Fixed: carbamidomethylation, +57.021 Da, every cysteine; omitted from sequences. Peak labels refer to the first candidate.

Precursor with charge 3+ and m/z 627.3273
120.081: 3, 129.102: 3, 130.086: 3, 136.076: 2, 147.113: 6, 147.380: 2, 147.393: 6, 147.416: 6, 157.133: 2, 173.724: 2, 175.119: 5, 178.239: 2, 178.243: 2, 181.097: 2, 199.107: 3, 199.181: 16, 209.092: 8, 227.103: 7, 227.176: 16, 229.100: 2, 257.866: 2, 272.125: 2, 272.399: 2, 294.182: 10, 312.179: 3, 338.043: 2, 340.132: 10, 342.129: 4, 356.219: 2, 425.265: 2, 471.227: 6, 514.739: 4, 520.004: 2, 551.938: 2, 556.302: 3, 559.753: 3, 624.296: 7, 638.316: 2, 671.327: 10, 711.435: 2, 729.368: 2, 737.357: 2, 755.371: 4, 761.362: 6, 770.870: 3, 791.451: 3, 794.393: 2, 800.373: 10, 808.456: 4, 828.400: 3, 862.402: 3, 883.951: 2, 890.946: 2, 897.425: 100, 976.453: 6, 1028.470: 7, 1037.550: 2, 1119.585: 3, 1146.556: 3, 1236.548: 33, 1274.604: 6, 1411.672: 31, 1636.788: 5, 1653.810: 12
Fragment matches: 147.113 y1 +K | 294.182 y2 +F | 624.296 y5 +SNE | 761.362 y6 +H | 862.402 y7 +T | 976.453 y8 +N | 1146.556 y10 +GI | 1274.604 y12 +GA | 1411.672 y13 +H | 770.870 y14(2+) +E | 1653.810 y15 +L | 551.938 y15(3+) | 883.951 y16(2+) +L | 227.176 b2 +IL | 791.451 b8 | 729.368 b14(2+) | 129.102 y1-H2O | 130.086 y1-NH3 | 1636.788 y15-NH3 | 199.181 a2 | 356.219 int LLE | 120.081 immonium F
Best match: ILLEHGAGINTHSNEFK (firm, 99%)
Chemical formula: C83H130N24O26
Monoisotopic mass: 1878.9588 Da
Share of listed intensity explained: 35%
Cleavages seen: 14 of 16
Order not shown by the fragments: G6-A7, S13-N14

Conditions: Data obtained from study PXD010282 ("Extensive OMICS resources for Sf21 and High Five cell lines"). Species listed for the study: Spodoptera frugiperda and Trichoplusia ni. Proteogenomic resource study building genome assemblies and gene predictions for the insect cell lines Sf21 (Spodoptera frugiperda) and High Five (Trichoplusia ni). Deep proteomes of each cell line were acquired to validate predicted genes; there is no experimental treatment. Sample conditions: strain: High Five; material: cells; extract: tryptic peptides, high pH reversed-phase prefractionated; method: MaxQuant Andromeda peak list, HCD FTMS. Proteolysis was carried out with trypsin. Fragments with a clear isotope pattern were recalculated as singly charged ions.